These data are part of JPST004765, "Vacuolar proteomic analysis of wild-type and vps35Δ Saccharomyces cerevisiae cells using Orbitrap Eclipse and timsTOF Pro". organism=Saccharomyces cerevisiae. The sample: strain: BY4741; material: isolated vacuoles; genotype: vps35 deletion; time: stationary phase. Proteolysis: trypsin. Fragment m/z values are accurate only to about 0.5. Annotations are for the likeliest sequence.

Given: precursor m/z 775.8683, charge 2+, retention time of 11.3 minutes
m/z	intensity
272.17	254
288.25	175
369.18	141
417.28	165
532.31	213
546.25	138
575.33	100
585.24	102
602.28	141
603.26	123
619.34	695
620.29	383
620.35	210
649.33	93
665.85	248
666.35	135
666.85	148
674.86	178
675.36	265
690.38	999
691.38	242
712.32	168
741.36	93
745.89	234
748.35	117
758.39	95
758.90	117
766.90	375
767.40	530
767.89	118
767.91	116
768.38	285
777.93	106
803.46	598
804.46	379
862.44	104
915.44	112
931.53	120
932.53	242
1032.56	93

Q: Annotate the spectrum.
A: 272.17 is b3-H2O; 288.25 is y2; 417.28 is y3; 532.31 is y4; 602.28 is b6-H2O or y5-NH3; 619.34 is y5; 674.86 is y12++; 690.38 is y6; 691.38 is y6 isotope; 748.35 is b7; 766.90 is p-H2O++; 803.46 is y7; 804.46 is y7 isotope; 915.44 is b9-NH3; 931.53 is y8; 932.53 is b9; 1032.56 is y9

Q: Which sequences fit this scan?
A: TTSDNTQLASDELR
ID confidence: secure

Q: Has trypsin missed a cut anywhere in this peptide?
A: No site was missed.